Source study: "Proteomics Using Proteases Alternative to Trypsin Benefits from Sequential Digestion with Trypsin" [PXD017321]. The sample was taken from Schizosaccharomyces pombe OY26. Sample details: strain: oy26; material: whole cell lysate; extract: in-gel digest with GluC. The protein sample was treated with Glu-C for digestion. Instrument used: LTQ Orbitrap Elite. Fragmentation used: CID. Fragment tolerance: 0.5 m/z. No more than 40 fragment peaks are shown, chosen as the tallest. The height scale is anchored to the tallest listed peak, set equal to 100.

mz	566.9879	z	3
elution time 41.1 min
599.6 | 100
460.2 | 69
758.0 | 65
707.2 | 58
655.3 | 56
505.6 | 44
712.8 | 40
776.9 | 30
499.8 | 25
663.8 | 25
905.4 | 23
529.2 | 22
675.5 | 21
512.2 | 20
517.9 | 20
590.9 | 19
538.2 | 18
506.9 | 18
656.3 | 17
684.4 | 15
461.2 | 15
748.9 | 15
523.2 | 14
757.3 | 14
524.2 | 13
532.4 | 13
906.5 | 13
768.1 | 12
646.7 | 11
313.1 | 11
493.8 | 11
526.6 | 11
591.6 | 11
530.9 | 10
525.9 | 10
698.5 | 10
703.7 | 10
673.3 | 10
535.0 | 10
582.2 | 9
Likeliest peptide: NATSKPILIRGASNKE
Estimated probability: 0.90
Other candidates: -
PTMs: none
Molecular formula: C72H127N23O24
Explained intensity: 43%
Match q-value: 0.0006
Protein match: Superoxide dismutase 1 copper chaperone (ccs1, Q10357)
Residues: 57-72
Observed mass: 1697.942 Da
Residues whose order the peaks leave open: P6-S13
Peak labels: 505.6 [y14^3] | 529.2 [y15^3] | 599.6 [y11^2] | 655.3 [b13^2] | 663.8 [y12^2] | 684.4 [a7] | 707.2 [y13^2] | 712.8 [b14^2] | 757.3 [y14^2] | 776.9 [b15^2]